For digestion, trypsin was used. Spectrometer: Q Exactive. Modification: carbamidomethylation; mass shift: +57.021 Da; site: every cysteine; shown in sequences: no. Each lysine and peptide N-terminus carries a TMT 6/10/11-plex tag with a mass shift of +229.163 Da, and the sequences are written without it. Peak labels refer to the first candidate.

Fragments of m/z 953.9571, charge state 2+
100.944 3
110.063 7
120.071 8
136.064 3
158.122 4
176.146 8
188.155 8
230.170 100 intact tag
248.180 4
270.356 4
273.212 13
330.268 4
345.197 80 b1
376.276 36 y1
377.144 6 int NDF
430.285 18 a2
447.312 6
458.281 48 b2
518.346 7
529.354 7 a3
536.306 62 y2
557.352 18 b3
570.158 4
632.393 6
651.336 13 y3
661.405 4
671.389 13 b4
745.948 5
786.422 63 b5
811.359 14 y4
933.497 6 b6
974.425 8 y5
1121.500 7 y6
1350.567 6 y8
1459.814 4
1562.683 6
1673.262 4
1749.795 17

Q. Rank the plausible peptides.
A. {"DLVNDFYCDCK": 0.99}

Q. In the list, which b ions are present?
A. b1, b2, b3, b4, b5 and b6.

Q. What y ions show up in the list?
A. y1, y2, y3, y4, y5, y6 and y8.

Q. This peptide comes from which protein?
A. Protein jagged-1 (JAG1, P78504), residues 684 to 694.